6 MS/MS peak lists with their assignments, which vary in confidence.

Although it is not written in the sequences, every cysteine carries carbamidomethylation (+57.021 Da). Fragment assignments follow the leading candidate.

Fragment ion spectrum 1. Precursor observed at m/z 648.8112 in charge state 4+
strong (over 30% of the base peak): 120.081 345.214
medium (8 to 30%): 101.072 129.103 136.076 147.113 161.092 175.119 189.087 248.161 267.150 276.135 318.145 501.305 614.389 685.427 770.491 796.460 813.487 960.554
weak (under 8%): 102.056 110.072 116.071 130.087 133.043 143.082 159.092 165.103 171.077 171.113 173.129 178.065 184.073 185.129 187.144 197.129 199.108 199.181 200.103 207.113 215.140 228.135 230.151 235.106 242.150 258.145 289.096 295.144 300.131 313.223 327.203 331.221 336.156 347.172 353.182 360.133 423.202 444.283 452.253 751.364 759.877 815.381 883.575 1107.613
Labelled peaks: imm(Q) = 101.07, imm(E) = 102.06, a1 = 133.04, y1 = 175.12, b2 = 289.10, y2 = 331.22, b3 = 360.13, y13-17^2+ = 751.36, y13^2+ = 759.88, y14-18^2+ = 815.38
Potential peptides:
#1 CQATLQELEATMANLRDEADRR via the M+1 peak [40%]

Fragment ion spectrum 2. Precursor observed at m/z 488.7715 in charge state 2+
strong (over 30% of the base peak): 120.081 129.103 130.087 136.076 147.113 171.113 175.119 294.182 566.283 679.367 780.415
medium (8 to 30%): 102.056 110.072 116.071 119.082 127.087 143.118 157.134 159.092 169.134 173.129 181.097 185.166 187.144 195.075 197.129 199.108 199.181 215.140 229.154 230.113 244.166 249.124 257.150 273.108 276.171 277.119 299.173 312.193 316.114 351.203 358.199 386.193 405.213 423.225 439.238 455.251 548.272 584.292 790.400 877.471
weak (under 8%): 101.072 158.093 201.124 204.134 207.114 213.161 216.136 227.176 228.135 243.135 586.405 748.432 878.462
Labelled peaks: imm(E) = 102.06, imm(F) = 120.08, y1-18 = 129.10, y1-17 = 130.09, y1 = 147.11, a2 = 169.13, int(PT-28) = 171.11, int(PT-18) = 181.10, int(TL-28) = 187.14, b2 = 197.13, int(PT) = 199.11, int(TL) = 215.14, int(LE(+14.02)-28) = 229.15, int(EF-28) = 249.12, int(LE(+14.02)) = 257.15, int(E(+14.02)E) = 273.11, y2-18 = 276.17, int(EF) = 277.12, y2 = 294.18, int(PTL) = 312.19, int(TLE(+14.02)) = 358.20, int(LE(+14.02)E) = 386.19, y3-18 = 405.21, y3 = 423.23, y7^2+ = 439.24, int(PTLE(+14.02)) = 455.25, y4-18 = 548.27, y4 = 566.28, int(PTLE(+14.02)E) = 584.29, y5 = 679.37, y6 = 780.42, y7 = 877.47
Potential peptides:
#1 VPTLE(+14.02)EFK [90%]
Protein's organism: Neurospora crassa

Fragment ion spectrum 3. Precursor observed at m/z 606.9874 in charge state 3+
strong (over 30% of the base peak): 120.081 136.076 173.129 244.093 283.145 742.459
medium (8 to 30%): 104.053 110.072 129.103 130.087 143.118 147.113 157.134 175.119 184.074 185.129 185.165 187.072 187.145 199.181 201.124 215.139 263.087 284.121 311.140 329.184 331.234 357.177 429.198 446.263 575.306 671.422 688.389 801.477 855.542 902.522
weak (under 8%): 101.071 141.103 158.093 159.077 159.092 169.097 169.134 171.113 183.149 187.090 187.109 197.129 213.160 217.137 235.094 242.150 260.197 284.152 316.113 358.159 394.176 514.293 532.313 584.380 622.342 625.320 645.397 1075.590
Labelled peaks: none
Potential peptides: unassigned

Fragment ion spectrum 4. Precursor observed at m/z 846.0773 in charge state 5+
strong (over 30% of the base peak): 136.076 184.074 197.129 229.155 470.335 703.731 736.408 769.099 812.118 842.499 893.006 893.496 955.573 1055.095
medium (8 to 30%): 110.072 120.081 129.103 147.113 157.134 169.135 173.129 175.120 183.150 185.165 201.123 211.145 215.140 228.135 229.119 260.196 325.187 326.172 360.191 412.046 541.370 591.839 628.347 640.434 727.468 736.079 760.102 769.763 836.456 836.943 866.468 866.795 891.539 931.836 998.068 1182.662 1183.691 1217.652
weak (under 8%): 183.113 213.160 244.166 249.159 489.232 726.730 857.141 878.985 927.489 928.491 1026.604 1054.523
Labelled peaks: imm(H) = 110.07, imm(Y) = 136.08, y1 = 175.12, b2 = 228.14, b3 = 325.19, int(PVE) = 326.17, int(PVEY) = 489.23, b11^2+ = 591.84, b20^3+ = 703.73, b21^3+ = 736.08, b21^3+ isotope = 736.41, b22^3+ = 769.10, b23^3+ = 812.12, b16^2+ = 836.46, b24^3+ = 866.47, b24^3+ isotope = 866.80, b8 = 891.54, b17^2+ = 893.01, b19^2+ = 998.07, b20^2+ = 1055.10, b11 = 1182.66, b23^2+ = 1217.65
Potential peptides:
#1 LNPSRPLIPGHPPASHLPLNPVEYLTVAIDSVAPLIKMR via the M+3 peak [90%]
Protein's organism: Neurospora crassa

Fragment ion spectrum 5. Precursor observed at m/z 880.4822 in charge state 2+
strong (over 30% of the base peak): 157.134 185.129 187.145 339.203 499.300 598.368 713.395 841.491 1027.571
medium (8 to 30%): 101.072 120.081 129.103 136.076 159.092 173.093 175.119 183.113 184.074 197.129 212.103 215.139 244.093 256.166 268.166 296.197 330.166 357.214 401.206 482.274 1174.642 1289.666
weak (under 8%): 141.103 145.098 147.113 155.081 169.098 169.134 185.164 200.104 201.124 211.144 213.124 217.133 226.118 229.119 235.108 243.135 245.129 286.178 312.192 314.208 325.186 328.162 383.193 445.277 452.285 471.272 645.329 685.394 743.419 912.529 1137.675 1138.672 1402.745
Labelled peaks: imm(F) = 120.08, int(AT-28) = 145.10, int(AT-18) = 155.08, a2 = 157.13, imm(W) = 159.09, int(VP-28) = 169.13, int(AT) = 173.09, y1 = 175.12, b2 = 185.13, int(TI-28) = 187.15, int(VP) = 197.13, int(ID-28) = 201.12, int(PN) = 212.10, int(TI) = 215.14, int(ID) = 229.12, b3 = 256.17, int(IAT-18) = 268.17, int(IAT) = 286.18, int(PNI) = 325.19, int(TID) = 330.17, b4-18 = 339.20, b4 = 357.21, int(ATID) = 401.21, b5-18 = 452.29, y4-17 = 482.27, y4 = 499.30, y5 = 598.37, y6 = 713.40, y7 = 841.49, y8 = 1027.57, y9 = 1174.64, y10 = 1289.67, y11 = 1402.75
Potential peptides:
#1 AIATIDFWKDVPNIR via the M+1 peak [99%]
Protein's organism: Neurospora crassa

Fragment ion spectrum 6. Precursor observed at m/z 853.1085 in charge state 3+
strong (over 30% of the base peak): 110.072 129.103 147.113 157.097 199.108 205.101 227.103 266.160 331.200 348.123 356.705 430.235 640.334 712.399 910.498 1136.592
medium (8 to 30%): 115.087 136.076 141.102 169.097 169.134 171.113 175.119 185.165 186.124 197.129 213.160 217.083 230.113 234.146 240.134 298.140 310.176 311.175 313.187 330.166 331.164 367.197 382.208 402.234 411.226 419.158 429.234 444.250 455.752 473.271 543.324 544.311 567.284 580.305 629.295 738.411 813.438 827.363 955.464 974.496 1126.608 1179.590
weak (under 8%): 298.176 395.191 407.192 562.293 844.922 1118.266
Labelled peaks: imm(H) = 110.07, y1-18 = 129.10, int(PA-28) = 141.10, y1 = 147.11, y3-18^2+ = 157.10, int(PA) = 169.10, int(PV-28) = 169.13, int(TP-28) = 171.11, int(PV) = 197.13, int(TP) = 199.11, a2 = 205.10, int(PE) = 227.10, y2 = 234.15, int(PAA) = 240.13, int(HK) = 266.16, int(APE) = 298.14, int(PVT) = 298.18, y3-18 = 313.19, y3 = 331.20, b3 = 348.12, y8^2+ = 356.71, int(TPAP) = 367.20, int(PAAAA) = 382.21, int(PAPE) = 395.19, y4 = 402.23, b4 = 419.16, y10^2+ = 455.75, y5 = 473.27, y6 = 544.31, b11-18^2+ = 567.28, y8 = 712.40, y9 = 813.44, b8 = 827.36, y10 = 910.50, b9 = 955.46, y12 = 1136.59
Potential peptides:
#1 TMDALSAHKPVTPAPEPTPAAAAPSK via the M+1 peak [99%]
Protein's organism: Neurospora crassa

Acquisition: Sample species: Neurospora crassa. Experimental condition: strain: FGSC 2489; genotype: wild type; medium: Vogel's salts, pre-grown on 2% sucrose; treatment: D-galacturonic acid + L-rhamnose; dose: 1 mM each; time: 2 minute. The protease used was trypsin. Instrument used: Q Exactive.